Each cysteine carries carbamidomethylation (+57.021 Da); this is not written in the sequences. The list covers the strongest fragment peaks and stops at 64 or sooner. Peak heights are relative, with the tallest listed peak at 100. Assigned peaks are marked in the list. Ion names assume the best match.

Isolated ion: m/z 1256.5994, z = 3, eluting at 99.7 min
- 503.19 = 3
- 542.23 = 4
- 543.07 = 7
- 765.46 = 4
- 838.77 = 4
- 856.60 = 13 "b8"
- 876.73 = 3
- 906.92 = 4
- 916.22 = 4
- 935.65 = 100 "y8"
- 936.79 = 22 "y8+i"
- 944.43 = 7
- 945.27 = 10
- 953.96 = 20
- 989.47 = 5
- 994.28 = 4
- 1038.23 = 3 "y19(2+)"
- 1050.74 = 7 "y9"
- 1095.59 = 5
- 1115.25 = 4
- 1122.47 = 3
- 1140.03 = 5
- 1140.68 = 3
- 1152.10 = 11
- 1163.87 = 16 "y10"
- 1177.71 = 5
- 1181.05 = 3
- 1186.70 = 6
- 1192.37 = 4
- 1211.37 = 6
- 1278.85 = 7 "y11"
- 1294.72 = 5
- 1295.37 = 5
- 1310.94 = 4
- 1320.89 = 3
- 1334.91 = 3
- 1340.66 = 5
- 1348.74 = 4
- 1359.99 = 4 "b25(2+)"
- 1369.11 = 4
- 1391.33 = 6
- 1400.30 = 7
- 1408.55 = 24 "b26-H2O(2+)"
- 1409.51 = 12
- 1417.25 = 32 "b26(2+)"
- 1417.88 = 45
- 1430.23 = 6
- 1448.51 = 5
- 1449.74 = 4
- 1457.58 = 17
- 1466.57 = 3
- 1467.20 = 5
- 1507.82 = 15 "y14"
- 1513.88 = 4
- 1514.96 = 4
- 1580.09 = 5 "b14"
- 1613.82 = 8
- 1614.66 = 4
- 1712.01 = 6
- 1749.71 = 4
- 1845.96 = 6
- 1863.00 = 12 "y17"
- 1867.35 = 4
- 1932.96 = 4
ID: HGGYKPTDEHKTDLNPDNLQGGDDLDPNYVLSSR
Certainty: 0.90
Formula: C160H243N47O59; Matched intensity: 44%; Protein match: Creatine kinase B-type (CKB, Q5EA61); Location: 97-130; Measured neutral mass: 3766.776 Da; Residues whose order the peaks leave open: H1-D8, E9-L14, P16-D17, N18-Q20, G21-D23, P27-R34

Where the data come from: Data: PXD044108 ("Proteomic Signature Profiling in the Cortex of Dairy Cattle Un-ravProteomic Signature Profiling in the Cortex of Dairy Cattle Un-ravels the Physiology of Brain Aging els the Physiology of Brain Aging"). The sample comes from Bos taurus. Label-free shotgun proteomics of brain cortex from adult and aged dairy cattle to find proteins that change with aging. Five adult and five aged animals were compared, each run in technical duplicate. Experimental condition: material: brain cortex; health: healthy; treatment: adult (7-12 years). Digested with trypsin. How were the spectra acquired? On LTQ Orbitrap, using CID. Fragment tolerance: 0.5 m/z.